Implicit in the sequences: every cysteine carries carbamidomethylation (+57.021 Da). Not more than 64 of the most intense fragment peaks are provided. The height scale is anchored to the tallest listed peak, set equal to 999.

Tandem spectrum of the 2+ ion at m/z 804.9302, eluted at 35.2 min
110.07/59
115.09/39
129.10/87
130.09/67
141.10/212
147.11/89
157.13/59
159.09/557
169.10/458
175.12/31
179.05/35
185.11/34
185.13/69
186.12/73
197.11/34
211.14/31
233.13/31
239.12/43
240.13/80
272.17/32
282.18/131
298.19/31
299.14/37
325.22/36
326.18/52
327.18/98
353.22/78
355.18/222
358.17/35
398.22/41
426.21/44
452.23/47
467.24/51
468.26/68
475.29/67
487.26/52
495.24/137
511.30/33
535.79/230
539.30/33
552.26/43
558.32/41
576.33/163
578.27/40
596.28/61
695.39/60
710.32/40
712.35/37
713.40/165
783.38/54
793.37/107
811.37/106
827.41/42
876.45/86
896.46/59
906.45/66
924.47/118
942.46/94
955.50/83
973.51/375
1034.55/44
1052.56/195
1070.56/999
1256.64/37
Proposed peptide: LAPAWPPYHTGGTIK [very strong]
Formula: C77H113N19O19
Measured neutral mass: 1607.846 Da
Residues whose order the peaks leave open: L1-A2, G11-I14
Matched peaks: 110.07 is imm(H), 129.10 is y1-H2O, 130.09 is y1-NH3, 141.10 is int(AP-CO), 147.11 is y1, 157.13 is a2, 159.09 is imm(W), 169.10 is int(AP), 185.13 is b2, 240.13 is int(APA), 282.18 is b3, 325.22 is a4, 353.22 is b4, 355.18 is int(PAW), 358.17 is int(PPY), 426.21 is int(APAW), 452.23 is int(PAWP), 475.29 is y5, 487.26 is y9++, 495.24 is int(PPYH), 511.30 is a5, 535.79 is y10++, 539.30 is b5, 558.32 is y6-H2O, 576.33 is y6, 596.28 is int(PPYHT), 695.39 is y7-H2O, 713.40 is y7, 876.45 is y8, 896.46 is b8, 955.50 is y9-H2O, 973.51 is y9, 1052.56 is y10-H2O, 1070.56 is y10, 1256.64 is y11

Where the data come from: Recorded for this sample: run type: standard. Which fragmentation method? HCD. Source: synthetic peptides.